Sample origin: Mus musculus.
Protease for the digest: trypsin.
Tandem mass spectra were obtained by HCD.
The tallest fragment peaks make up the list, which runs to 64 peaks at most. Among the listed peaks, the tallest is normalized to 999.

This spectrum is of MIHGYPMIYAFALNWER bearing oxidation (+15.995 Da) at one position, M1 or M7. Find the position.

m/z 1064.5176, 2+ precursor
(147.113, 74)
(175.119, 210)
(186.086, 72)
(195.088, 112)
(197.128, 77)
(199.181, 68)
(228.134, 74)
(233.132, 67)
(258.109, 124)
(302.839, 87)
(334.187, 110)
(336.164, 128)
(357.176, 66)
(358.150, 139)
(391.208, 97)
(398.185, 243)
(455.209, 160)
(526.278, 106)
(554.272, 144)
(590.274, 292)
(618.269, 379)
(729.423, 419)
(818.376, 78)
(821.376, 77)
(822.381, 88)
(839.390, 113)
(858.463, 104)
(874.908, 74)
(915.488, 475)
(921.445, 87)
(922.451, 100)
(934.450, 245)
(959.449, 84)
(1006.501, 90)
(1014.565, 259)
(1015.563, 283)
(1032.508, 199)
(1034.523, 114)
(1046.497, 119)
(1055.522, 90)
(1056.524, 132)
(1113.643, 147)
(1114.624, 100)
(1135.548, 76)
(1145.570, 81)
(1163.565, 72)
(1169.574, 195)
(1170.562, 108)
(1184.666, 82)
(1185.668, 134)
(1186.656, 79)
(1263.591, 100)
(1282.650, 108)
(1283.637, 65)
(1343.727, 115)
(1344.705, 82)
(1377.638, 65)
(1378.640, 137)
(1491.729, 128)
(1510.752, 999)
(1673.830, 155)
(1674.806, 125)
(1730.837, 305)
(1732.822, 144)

The ions b5+ at 618.269, y12+ at 1510.752 and y14+ at 1730.837 fit M1 and not M7. M1 is the modified position, so the peptide reads M[Oxidation]IHGYPMIYAFALNWER.

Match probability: 90%
What each peak is:
y12+ 1510.752
b5+ 618.269
y14+ 1730.837
a5+ 590.274
y15++ 934.450
b3+ 398.185
y1+ 175.119
precursor-CH4SO++ 1032.508
y9+ 1169.574
b4+ 455.209
y13+ 1673.830
b5-CH4SO+ 554.272
internal HGY 358.150
b3-CH4SO+ 334.187
y10+ 1282.650
b4-CH4SO+ 391.208
y8+ 1006.501
b8+ 959.449
b2-CH4SO+ 197.128
a2+ 233.132
Likely also present: ILTVEDHYYEGGIGEAVSAAVVGEPGVTVTR/3 at m/z 1063.54, with y7+ 729.423, y8+ 858.463, y9+ 915.488, y10+ 1014.565, y12+ 1184.666, b10+ 1263.591, b12+ 1377.638